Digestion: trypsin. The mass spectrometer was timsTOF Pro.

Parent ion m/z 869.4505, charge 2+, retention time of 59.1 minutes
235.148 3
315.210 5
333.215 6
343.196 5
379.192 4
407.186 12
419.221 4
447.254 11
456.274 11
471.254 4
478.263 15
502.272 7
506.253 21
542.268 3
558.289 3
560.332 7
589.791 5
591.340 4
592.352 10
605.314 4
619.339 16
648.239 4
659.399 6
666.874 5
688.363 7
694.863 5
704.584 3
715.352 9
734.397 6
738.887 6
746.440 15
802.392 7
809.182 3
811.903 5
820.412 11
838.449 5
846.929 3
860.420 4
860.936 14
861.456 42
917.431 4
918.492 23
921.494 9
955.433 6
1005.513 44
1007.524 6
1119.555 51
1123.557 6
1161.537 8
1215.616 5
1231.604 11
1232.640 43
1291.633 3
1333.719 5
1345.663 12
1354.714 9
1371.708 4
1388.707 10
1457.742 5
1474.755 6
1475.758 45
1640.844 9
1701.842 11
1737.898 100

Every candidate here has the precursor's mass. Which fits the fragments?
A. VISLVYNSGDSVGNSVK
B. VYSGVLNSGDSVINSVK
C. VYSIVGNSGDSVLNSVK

Choose B, VYSGVLNSGDSVINSVK. Matched b and y fragment ions: 3 for A, 17 for B and 14 for C.

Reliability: 99%
Fragment annotation:
1119.555 y11
1475.758 y15
1005.513 y10
1232.640 y12
861.456 y8
918.492 y9
506.253 b5
619.339 b6
478.263 a5
746.440 y7
860.936 precursor-NH3^2+
407.186 b4
447.254 y4
820.412 b8
1388.707 y14
1161.537 b12-NH3
560.332 y5
802.392 b8-H2O
333.215 y3
659.399 y6
1457.742 y15-H2O
1215.616 y12-NH3
694.863 y14^2+
591.340 a6
860.420 b9-NH3
379.192 a4
1371.708 y14-NH3
235.148 a2
1291.633 b13